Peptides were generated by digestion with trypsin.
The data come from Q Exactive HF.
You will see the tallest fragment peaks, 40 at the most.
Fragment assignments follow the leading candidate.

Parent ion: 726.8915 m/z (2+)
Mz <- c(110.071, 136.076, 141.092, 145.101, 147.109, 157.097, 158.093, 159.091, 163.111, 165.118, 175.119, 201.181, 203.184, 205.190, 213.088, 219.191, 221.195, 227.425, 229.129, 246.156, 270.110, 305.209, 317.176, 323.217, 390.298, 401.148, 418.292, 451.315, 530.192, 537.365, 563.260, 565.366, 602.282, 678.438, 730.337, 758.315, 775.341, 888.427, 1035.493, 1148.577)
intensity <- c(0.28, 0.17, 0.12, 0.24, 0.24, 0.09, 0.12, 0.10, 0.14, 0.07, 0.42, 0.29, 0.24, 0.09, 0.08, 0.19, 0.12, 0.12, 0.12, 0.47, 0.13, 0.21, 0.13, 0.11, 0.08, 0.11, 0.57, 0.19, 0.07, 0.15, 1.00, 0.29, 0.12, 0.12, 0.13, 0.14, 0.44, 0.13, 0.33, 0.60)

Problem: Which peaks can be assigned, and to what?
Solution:
175.119,y_1
246.156,y_2
563.260,y_5
775.341,y_7
888.427,y_8
1035.493,y_9
418.292,b_1
565.366,b_2
158.093,y_1-NH3
229.129,y_2-NH3
758.315,y_7-NH3
390.298,a_1
537.365,a_2
213.088,int(PD)
270.110,int(PDG)
401.148,int(PDGM)
530.192,int(PDGME)

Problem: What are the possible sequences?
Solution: (itraq8)-LFLPDGMEAR, near certain

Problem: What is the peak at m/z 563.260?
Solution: The peak at m/z 563.260 belongs to y_5, i.e. the last 5 residues (GMEAR), charge 1+.

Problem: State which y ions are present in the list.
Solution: y1, y2, y5, y7, y8 and y9.

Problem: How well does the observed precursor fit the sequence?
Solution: That is an error of -4.5 ppm, since the calculated m/z is 726.8947.

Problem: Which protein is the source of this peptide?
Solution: Sarcolemmal membrane-associated protein (SLMAP, A0A452E036), residues 127 to 136 (shared; other genes: 1).